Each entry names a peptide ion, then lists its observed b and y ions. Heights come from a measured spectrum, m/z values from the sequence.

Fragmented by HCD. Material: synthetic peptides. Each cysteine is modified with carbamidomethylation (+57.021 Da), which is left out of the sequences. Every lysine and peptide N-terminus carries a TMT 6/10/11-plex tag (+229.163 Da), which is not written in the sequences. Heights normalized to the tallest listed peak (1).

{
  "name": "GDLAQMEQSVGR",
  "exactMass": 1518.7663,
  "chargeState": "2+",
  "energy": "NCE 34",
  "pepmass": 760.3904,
  "mz": [1345.662,1288.641,1233.589,1189.572,1118.562,1102.540,1005.478,974.481,934.441,845.439,806.383,714.398,675.342,546.299,515.303,418.241,402.219,331.209,287.192,232.140,175.119],
  "abundance": [0.11,0.05,0.10,0.11,0.51,0.12,0.24,0.41,0.16,0.31,0.12,0.58,0.11,0.38,0.26,0.11,1.00,0.09,0.09,0.10,0.30],
  "annotation": ["b11","b10","y11","b9","y10","b8","y9","b7","y8","b6","y7","b5","y6","y5","b3","y4","b2","y3","b1","y2","y1"]
}

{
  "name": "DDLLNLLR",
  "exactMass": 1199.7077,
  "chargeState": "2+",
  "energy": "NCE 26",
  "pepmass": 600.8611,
  "mz": [1026.603,913.519,856.525,800.435,741.498,686.392,628.414,573.308,515.330,460.224,401.287,345.197,288.203,175.119],
  "abundance": [0.48,0.39,0.23,0.35,0.74,0.15,0.07,0.15,0.07,0.84,0.05,0.27,0.04,1.00],
  "annotation": ["b7","b6","y7","b5","y6","b4","y5","b3","y4","b2","y3","b1","y2","y1"]
}

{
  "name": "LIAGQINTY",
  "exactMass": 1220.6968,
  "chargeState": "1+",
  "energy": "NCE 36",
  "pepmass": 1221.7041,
  "mz": [1040.630,939.582,825.540,712.456,584.397,527.375,456.338,343.254,283.129],
  "abundance": [0.01,0.10,0.11,0.68,0.43,0.43,0.71,1.00,0.02],
  "annotation": ["b8","b7","b6","b5","b4","b3","b2","b1","y2"]
}

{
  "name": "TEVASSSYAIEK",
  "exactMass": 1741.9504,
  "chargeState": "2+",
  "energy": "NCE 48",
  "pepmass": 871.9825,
  "mz": [1125.562,1054.525,891.462,852.503,804.430,717.398,630.366,618.402,559.329,505.318,460.260,376.276,331.218],
  "abundance": [0.02,0.03,0.09,0.02,0.07,0.11,0.25,0.07,0.38,0.15,1.00,0.37,0.39],
  "annotation": ["b9","b8","b7","y5","b6","b5","b4","y3","b3","y2","b2","y1","b1"]
}